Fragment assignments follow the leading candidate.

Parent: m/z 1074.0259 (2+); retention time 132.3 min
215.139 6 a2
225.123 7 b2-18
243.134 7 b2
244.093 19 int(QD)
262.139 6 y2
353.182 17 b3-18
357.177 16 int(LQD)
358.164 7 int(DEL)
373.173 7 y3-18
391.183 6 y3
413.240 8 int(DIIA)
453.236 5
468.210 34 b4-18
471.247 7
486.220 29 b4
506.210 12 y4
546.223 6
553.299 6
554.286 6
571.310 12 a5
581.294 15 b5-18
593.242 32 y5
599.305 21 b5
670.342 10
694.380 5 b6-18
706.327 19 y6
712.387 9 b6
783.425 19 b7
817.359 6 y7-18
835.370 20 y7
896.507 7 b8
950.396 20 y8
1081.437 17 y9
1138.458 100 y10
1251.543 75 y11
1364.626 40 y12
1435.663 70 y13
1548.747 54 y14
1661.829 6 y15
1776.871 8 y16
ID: ELQDIIAILGMDELSDEDK (secure, 99%)
Modified residues: none
Monoisotopic mass: 2146.0351 Da
Mass error: +1.0 ppm
Intensity explained: 95%
Bonds covered: 16 of 18
From protein: ATP synthase subunit beta (atpD, P63679)
Residues: 376-394
Stretches of unproven order: E1-L2, D18-K19

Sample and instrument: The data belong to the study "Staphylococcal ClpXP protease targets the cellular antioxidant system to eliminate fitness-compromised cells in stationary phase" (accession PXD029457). Source organism: Staphylococcus aureus. Digestion enzyme: trypsin. Spectrometer: Orbitrap Fusion Lumos.